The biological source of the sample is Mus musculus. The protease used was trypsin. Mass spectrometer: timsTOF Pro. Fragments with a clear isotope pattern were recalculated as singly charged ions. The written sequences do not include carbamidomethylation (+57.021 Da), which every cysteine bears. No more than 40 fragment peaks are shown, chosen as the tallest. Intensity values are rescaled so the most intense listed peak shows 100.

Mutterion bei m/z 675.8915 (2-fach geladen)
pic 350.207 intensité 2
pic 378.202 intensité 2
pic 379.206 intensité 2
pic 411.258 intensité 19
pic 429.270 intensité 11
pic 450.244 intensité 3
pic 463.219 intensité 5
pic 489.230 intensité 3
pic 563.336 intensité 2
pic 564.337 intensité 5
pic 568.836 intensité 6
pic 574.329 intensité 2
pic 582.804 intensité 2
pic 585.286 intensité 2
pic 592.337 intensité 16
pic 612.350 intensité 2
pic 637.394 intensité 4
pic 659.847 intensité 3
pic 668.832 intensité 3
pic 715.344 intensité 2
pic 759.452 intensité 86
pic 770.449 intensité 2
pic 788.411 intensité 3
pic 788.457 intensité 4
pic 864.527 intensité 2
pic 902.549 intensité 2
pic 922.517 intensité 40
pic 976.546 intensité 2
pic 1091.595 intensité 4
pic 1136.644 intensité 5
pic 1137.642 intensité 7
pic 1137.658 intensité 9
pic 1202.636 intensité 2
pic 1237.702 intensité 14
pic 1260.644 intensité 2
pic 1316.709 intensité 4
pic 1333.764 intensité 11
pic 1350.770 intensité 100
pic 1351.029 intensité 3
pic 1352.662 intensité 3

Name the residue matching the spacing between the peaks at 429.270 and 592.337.
A residue mass of 163.063, that of tyrosine (Y), matches the observed gap of 163.067.

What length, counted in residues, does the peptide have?
It contains 10 residues.

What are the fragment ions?
  350.207 K(+86.04)Y-CO internal
  378.202 K(+86.04)Y internal
  411.258 b3-H2O
  429.270 b3
  450.244 y3
  563.336 y4
  564.337 a4
  568.836 y8^2+
  574.329 b4-H2O
  592.337 b4
  759.452 y6
  770.449 b6-H2O
  788.457 b6
  922.517 y7
  1136.644 y8
  1237.702 y9

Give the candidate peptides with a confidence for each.
ITK(+86.04)YPVLFQR, 0.90

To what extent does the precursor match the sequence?
Error in ppm: -1.7 (calculated m/z 675.8926).

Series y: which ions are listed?
y3, y4, y6, y7, y8 and y9.

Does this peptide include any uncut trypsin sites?
No, none.